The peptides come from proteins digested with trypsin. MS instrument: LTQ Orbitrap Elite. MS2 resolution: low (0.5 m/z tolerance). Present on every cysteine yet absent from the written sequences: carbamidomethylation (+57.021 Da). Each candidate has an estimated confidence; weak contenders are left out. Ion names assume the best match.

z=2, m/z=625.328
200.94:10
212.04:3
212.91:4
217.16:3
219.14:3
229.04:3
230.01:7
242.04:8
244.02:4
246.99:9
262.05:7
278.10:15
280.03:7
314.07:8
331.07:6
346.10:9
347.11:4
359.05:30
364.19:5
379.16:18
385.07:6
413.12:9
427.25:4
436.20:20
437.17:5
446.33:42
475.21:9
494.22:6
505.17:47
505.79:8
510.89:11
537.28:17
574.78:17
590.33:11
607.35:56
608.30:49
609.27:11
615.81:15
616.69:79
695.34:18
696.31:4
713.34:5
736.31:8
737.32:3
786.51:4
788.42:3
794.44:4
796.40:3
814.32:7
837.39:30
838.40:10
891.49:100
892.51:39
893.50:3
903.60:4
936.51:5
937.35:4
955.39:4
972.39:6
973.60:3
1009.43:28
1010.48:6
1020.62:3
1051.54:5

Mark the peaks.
{"y9": 891.49, "p-H2O++": 616.69, "y9++": 446.33, "y9 13C": 892.51, "b4": 359.05, "y4": 436.20, "y7": 695.34, "y5": 537.28, "y10++": 510.89, "b9": 814.32, "b3": 230.01, "a4": 331.07, "b8": 713.34, "y4 13C": 437.17, "b12-H2O": 1051.54, "y7 13C": 696.31, "y8": 794.44, "b9-H2O": 796.40, "y10": 1020.62, "b3-H2O": 212.04}

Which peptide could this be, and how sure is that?
#1 SAAEPVASTPASR[Label:13C(6)]	very high

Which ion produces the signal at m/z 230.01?
What appears at m/z 230.01 is b3, namely the first 3 residues (SAA), charge 1+.

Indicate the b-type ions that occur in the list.
b3, b4, b8 and b9.